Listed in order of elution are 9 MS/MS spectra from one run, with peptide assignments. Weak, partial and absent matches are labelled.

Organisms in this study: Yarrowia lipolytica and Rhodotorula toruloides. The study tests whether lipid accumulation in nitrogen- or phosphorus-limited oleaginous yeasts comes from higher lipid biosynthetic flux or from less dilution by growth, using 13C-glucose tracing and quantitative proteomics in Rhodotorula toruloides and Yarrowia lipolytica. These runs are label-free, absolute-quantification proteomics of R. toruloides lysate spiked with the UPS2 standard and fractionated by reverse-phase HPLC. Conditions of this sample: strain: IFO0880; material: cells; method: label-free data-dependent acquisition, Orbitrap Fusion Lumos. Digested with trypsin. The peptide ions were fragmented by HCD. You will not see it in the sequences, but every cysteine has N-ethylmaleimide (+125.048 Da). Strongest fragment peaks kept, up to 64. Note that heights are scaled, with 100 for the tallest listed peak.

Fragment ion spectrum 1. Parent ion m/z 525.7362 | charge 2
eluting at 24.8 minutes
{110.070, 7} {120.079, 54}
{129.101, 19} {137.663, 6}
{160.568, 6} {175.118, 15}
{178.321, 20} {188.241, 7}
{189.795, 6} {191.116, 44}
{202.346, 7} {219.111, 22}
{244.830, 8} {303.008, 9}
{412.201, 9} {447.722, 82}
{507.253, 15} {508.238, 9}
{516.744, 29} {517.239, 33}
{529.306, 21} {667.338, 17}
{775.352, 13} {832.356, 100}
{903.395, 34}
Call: FAGACNSQK, high
Peak labels: 832.356 (y7); 120.079 (Imm-F); 191.116 (a2); 903.395 (y8); 219.111 (b2); 129.101 (y1-18); 775.352 (y6)

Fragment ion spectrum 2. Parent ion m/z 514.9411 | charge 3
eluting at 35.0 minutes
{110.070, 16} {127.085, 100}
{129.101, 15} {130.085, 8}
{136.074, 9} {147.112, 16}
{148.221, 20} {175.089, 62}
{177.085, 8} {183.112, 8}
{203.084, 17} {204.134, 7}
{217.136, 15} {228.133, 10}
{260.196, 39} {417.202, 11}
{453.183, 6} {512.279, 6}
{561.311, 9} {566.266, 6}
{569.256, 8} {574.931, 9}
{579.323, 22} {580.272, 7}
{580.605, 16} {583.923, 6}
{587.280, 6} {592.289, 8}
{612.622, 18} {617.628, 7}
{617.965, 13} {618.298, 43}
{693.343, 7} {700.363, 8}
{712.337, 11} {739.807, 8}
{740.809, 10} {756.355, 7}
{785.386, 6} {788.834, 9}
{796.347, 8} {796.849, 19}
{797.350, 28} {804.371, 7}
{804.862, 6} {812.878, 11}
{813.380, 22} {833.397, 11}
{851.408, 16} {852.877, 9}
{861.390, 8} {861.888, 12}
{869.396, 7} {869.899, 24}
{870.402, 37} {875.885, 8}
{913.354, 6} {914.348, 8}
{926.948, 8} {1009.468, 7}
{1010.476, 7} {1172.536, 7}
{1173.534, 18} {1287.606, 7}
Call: HLGATVIGTTSTQEK, high
Peak labels: 579.323 (b6); 147.112 (y1); 851.408 (y8); 110.070 (Imm-H); 129.101 (y1-18); 833.397 (y8-18); 417.202 (y8-18^2); 561.311 (b6-18); 592.289 (y5); 130.085 (y1-17); 693.343 (y6)

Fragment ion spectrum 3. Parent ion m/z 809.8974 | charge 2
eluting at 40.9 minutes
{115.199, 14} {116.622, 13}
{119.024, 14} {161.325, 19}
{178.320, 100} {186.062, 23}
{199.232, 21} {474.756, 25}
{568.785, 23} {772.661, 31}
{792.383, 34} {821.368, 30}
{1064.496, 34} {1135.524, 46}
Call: LIEQASGVDESVESR, very low / IIEQASGVDESVESR, very low
The sequence fits with Ile and with Leu.
Peak labels under the best match: 1135.524 (y11); 1064.496 (y10); 821.368 (y7)

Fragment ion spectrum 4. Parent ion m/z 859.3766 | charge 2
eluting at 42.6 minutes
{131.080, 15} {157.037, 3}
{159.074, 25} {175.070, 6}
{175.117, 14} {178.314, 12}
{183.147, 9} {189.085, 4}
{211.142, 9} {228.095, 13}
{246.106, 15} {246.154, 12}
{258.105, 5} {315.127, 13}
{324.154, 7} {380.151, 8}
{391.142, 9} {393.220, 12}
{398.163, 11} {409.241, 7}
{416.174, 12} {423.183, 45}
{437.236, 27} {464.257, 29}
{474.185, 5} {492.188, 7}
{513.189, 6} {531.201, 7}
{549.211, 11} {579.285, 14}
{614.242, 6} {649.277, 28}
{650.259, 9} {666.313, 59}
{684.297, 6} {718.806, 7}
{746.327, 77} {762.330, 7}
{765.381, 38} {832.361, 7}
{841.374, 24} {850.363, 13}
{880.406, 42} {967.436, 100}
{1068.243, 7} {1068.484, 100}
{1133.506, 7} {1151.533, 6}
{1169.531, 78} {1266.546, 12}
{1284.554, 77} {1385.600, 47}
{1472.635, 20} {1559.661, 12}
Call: SASSTDTTSDVSDAFAR, very high
Peak labels: 967.436 (y9); 1068.484 (y10); 1169.531 (y11); 1284.554 (y12); 666.313 (y6); 1385.600 (y13); 880.406 (y8); 765.381 (y7); 464.257 (y4); 159.074 (b2); 1472.635 (y14); 131.080 (a2); 246.106 (b3); 175.117 (y1); 579.285 (y5); 315.127 (b4-18); 228.095 (b3-18); 850.363 (precursor-18^2); 1559.661 (y15); 1266.546 (y12-18); 416.174 (b5-18); 246.154 (y2); 393.220 (y3); 549.211 (b6); 391.142 (int SSTD); 650.259 (b7); 531.201 (b6-18); 175.070 (int SS); 684.297 (y13-18^2); 189.085 (int ST)

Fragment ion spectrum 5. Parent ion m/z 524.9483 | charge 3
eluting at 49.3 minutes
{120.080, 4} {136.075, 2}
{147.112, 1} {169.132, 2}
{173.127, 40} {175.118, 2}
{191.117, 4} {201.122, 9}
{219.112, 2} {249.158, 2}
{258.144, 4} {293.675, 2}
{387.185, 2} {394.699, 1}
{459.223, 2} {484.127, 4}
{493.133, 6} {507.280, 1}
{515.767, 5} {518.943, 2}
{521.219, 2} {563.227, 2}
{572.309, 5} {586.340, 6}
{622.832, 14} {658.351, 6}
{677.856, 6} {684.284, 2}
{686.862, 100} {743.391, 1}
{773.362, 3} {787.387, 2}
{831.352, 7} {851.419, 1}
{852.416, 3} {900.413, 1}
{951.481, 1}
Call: SLGATLLSEDAPSRR, very high
Peak labels: 686.862 (y13^2); 173.127 (a2); 622.832 (y11^2); 201.122 (b2); 677.856 (y13-18^2); 658.351 (y12^2); 586.340 (y5); 515.767 (y9^2); 572.309 (y10^2); 258.144 (b3); 293.675 (y5^2); 459.223 (y8^2); 518.943 (precursor-18^3); 175.118 (y1); 900.413 (y8-17)

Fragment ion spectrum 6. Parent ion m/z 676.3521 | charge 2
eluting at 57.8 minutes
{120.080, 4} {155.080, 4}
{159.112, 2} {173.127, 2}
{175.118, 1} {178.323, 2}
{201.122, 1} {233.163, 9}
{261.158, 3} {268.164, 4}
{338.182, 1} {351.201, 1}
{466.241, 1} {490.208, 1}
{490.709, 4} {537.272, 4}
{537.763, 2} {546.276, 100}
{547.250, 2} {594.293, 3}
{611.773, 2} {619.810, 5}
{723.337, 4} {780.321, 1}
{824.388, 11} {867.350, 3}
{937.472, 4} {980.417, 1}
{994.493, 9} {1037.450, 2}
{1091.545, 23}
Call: LFPGLTEQQYR, very high
Peak labels: 546.276 (y9^2); 1091.545 (y9); 824.388 (y6); 994.493 (y8); 233.163 (a2); 619.810 (y10^2); 537.272 (y9-18^2); 268.164 (int PGL); 723.337 (y5); 155.080 (int PG); 937.472 (y7); 120.080 (Imm-F); 594.293 (y4); 261.158 (b2); 537.763 (y9-17^2); 175.118 (y1); 466.241 (y3); 338.182 (y2)

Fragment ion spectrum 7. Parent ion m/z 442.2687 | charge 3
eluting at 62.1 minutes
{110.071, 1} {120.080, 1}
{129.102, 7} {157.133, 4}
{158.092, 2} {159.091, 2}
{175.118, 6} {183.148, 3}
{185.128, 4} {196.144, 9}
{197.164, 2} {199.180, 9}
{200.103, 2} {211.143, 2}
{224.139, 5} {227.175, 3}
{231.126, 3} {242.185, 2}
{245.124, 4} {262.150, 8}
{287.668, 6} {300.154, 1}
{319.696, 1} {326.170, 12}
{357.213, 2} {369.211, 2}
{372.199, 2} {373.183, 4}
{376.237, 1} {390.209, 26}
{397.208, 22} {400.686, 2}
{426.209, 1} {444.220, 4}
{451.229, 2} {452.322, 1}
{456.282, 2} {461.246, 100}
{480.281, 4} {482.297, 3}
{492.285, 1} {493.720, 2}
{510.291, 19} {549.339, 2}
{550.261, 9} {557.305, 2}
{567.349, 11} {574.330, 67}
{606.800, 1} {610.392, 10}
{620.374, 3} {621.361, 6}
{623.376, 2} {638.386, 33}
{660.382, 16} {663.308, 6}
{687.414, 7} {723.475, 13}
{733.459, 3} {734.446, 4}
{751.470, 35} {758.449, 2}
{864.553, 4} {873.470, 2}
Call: KIPLDALIAQSR, very high
Peak labels: 461.246 (y4); 574.330 (y5); 751.470 (b7); 638.386 (b6); 390.209 (y3); 397.208 (int PLDA); 510.291 (int PLDAL); 723.475 (a7); 326.170 (int PLD); 567.349 (b5); 610.392 (a6); 199.180 (int LI-28); 262.150 (y2); 687.414 (y6); 621.361 (b6-17); 175.118 (y1); 287.668 (y5^2); 373.183 (y3-17); 444.220 (y4-17); 157.133 (int AL-28); 864.553 (b8); 245.124 (y2-17); 185.128 (int AL); 734.446 (b7-17); 733.459 (b7-18); 231.126 (y4^2); 620.374 (b6-18); 183.148 (int IP-28); 227.175 (int LI); 211.143 (int IP); 557.305 (y5-17); 623.376 (int PLDALI); 372.199 (y3-18); 549.339 (b5-18); 200.103 (int AQ); 873.470 (y8); 758.449 (y7); 158.092 (y1-17); 242.185 (b2); 376.237 (b7^2); 300.154 (int LDA); 452.322 (b4); 319.696 (b6^2)

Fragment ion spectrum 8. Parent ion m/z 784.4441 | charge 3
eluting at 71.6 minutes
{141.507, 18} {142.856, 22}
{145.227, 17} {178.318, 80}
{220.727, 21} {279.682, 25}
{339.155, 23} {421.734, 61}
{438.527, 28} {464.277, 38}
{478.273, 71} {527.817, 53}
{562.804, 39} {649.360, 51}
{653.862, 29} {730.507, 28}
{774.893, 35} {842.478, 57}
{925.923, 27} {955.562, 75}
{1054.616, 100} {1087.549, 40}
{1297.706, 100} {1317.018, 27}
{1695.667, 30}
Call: IGVIHGHQIVPLGDAEILAATAR, low
Peak labels: 1297.706 (y13); 1054.616 (b10); 955.562 (b9); 478.273 (b9^2); 421.734 (b8^2); 842.478 (b8); 527.817 (b10^2); 649.360 (y13^2)

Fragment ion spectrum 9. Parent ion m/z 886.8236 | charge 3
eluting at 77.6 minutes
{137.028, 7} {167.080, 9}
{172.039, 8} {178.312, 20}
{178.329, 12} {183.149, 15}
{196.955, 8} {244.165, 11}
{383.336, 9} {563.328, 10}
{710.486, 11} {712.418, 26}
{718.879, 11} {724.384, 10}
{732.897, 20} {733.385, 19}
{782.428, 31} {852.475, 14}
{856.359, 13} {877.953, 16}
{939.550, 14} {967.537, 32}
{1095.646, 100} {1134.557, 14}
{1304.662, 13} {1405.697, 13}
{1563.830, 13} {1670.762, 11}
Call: TFRPPIPSAPSGQGAVPIASQIELPK, low
Peak labels: 1095.646 (y10); 967.537 (b9); 782.428 (b16^2); 712.418 (b6); 732.897 (b15^2); 939.550 (a9); 1563.830 (b16); 244.165 (y2); 724.384 (b15-17^2)